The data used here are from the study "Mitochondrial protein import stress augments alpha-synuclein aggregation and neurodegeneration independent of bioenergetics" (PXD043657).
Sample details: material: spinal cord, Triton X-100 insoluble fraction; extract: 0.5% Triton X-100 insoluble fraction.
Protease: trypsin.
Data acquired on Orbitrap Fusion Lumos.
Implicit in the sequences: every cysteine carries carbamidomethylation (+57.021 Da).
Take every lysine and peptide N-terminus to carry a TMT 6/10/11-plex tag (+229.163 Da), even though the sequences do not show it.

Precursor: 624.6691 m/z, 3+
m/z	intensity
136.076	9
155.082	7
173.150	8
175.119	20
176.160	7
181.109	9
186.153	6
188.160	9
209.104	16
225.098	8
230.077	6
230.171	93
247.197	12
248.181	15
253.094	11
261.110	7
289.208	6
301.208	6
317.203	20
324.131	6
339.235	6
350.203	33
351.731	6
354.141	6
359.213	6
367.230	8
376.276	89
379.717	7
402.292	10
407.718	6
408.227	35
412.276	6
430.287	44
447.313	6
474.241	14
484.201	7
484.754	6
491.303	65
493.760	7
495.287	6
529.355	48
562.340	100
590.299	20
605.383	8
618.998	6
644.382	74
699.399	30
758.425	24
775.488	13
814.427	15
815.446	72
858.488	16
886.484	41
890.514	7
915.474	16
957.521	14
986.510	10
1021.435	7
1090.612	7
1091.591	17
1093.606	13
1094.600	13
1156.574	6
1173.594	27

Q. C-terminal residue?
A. K = lysine.

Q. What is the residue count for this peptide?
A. A total of 14 residues.

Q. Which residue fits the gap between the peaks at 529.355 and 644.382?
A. Subtraction gives 115.027, which matches the residue mass of aspartate (D) (115.027).

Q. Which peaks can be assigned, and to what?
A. y1 +K 376.276, y2 +D 491.303, y3 +A 562.340, y4 +H 699.399, y4^2+ 350.203, y5 +D 814.427, y5^2+ 407.718, y6 +T 915.474, y7 +A 986.510, y7^2+ 493.760, b1 +S 317.203, b2 +L 430.287, b3 +V 529.355, b4 +D 644.382, b5 +N 758.425, b6 +G 815.446, b7 +A 886.484, b8 +A 957.521, b10 +TD 1173.594, y7-H2O^2+ 484.754, b2-H2O 412.276, b10-NH3 1156.574, a1 289.208, a2 402.292, a7 858.488, precursor-NH3^3+ 618.998, internal HA-CO 181.109, internal HA 209.104, internal DH-CO 225.098, internal DN 230.077, internal DH 253.094, internal DHA 324.131, internal TDH 354.141, cleaved tag 230.171

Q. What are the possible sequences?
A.
- SLVDNGAATDHADK	99%

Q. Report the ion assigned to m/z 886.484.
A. The identity of the m/z 886.484 peak is b7: the first 7 residues (SLVDNGA), charge 1+.